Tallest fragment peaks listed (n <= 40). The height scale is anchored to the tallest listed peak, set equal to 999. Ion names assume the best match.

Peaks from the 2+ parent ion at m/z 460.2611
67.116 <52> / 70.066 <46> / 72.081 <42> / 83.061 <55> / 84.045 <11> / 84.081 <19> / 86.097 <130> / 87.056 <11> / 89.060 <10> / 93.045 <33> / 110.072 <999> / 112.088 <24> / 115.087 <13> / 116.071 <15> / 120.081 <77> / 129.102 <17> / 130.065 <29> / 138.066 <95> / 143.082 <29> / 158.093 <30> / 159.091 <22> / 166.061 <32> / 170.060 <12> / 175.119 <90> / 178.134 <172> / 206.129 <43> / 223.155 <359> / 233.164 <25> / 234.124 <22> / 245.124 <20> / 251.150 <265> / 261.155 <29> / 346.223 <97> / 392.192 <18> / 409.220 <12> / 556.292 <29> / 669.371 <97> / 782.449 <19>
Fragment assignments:
- 175.12: y1
- 409.22: y3
- 556.29: y4
- 669.37: y5
- 782.45: y6
- 251.15: b2
- 158.09: y1-NH3
- 245.12: y2-NH3
- 392.19: y3-NH3
- 346.22: b3-H2O
- 223.16: a2
- 86.10: immonium L/I
- 110.07: immonium H
- 112.09: immonium R-NH3
- 120.08: immonium F
Potential peptides:
* HLLFFSR (confidence 0.99)
Calculated mass: 918.5076 Da; Explained intensity: 73%; Backbone bonds with an ion: 5 of 6; Protein match: Beta sliding clamp (dnaN, A0A0B6AHH8); Species: Priestia megaterium; Observed mass: 918.508 Da

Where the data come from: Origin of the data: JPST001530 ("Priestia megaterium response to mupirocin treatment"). The sample was prepared from Priestia megaterium NBRC 15308 = ATCC 14581. The study examines the expression of two isoleucyl-tRNA synthetase genes (ileS1, constitutive; ileS2, stress-induced and conferring mupirocin resistance) in Priestia megaterium. Cells were grown under control conditions and with mupirocin, and their proteomes were analysed. Conditions of this sample: strain: NBRC 15308 (ATCC 14581). Proteins were cut into peptides with trypsin. These spectra were measured on Q Exactive.